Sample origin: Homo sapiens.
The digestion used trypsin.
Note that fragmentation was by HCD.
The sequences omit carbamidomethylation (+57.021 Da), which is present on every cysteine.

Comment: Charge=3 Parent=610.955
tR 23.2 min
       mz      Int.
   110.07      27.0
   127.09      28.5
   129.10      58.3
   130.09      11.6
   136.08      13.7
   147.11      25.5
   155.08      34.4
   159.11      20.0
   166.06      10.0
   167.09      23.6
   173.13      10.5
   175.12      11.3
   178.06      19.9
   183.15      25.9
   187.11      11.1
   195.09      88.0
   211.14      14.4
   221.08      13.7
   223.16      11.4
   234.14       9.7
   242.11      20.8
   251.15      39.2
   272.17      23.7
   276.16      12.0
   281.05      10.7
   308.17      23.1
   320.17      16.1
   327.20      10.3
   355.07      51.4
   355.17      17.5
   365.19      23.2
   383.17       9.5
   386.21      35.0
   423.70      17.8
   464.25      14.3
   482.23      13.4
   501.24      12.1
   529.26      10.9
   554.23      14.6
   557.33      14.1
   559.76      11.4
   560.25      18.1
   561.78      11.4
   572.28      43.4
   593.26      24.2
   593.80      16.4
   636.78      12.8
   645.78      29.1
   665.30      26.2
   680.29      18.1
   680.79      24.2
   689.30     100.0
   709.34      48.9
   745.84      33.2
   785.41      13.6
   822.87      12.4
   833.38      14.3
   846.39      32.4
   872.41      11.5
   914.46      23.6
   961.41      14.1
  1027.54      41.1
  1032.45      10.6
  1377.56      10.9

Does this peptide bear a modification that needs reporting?
Yes, specifically deamidation on N11.

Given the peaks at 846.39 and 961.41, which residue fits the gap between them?
Between the peaks lies a gap of 115.02, matching asparagine (N) with deamidation, for which the residue mass is 115.03.

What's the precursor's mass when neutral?
Taking the proton mass 1.00728 off the m/z and then multiplying by 3 gives 1829.843 Da.

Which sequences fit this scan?
VSGPLSGNSAN[+0.9840]HHADNPR (95%); or VSGPLSGN[+0.9840]SANHHADNPR (5%)
The doubt is over which residue is modified.

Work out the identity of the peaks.
y(1)	175.12
y(2)	272.17
y(3)	386.21
y(4)	501.24
y(5)	572.28
y(6)	709.34
y(6)^2	355.17
y(7)	846.39
y(7)^2	423.70
y(8)	961.41
y(9)	1032.45
y(10)^2	560.25
y(12)^2	645.78
y(13)^2	689.30
y(14)^2	745.84
y(16)^2	822.87
b(2)	187.11
y(12)-H2O^2	636.78
y(13)-H2O^2	680.29
y(13)-NH3^2	680.79
a(2)	159.11
int(SGP)	242.11
immonium H	110.07

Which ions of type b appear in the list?
b2.

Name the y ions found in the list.
y1, y2, y3, y4, y5, y6, y7, y8, y9, y10, y12, y13, y14 and y16.

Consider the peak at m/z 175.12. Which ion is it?
The ion at m/z 175.12 is y(1), corresponding to the last residue (R), charge 1+.